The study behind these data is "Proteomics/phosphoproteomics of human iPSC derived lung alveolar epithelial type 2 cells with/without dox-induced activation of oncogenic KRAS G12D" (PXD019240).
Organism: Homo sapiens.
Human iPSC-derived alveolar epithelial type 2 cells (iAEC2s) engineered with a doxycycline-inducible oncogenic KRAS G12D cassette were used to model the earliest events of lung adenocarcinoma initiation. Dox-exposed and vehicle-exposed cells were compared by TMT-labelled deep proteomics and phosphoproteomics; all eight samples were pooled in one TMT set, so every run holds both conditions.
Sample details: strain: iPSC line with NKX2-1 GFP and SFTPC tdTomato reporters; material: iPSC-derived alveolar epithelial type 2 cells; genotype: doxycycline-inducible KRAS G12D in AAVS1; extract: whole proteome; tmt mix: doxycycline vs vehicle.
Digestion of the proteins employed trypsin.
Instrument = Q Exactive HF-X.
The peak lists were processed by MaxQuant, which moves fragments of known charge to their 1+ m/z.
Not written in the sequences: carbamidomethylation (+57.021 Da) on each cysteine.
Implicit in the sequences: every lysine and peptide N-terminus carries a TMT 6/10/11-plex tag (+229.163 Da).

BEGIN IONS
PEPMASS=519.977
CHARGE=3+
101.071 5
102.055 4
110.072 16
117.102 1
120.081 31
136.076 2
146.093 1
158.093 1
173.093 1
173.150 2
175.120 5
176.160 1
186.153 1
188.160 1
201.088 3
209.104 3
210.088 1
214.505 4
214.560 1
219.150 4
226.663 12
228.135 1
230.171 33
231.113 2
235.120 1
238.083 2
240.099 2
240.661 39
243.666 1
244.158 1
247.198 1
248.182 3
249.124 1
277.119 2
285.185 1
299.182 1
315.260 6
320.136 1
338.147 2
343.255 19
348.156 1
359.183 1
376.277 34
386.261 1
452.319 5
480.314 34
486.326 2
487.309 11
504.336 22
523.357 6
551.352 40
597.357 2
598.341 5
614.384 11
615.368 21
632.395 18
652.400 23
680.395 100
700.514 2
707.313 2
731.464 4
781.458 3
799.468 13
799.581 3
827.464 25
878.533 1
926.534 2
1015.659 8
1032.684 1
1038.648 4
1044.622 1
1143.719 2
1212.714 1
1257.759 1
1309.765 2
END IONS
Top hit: IHAEFVQQK, very strong, 99%
Mods: only the fixed ones | Calculated monoisotopic mass: 1556.9081 Da | Bond coverage: 8 of 8 | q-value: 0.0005 | Residues whose order the peaks leave open: none
Peak assignments: Q immonium at 101.07; E immonium at 102.06; H immonium at 110.07; F immonium at 120.08; internal AE-CO at 173.09; internal AE at 201.09; internal HA at 209.10; internal VQ at 228.14; cleaved tag at 230.17; b2^2+ at 240.66; y2-NH3^2+ at 244.16; internal EF-CO at 249.12; internal EF at 277.12; a1 at 315.26; internal HAE-H2O at 320.14; internal HAE at 338.15; b1 at 343.26; internal AEF at 348.16; y1 at 376.28; a2 at 452.32; b2 at 480.31; y2-H2O at 486.33; y2-NH3 at 487.31; y2 at 504.34; a3 at 523.36; b3 at 551.35; y3-H2O at 614.38; y3-NH3 at 615.37; y3 at 632.40; a4 at 652.40; b4 at 680.40; y4 at 731.46; a5 at 799.47; b5 at 827.46; y5 at 878.53; b6 at 926.53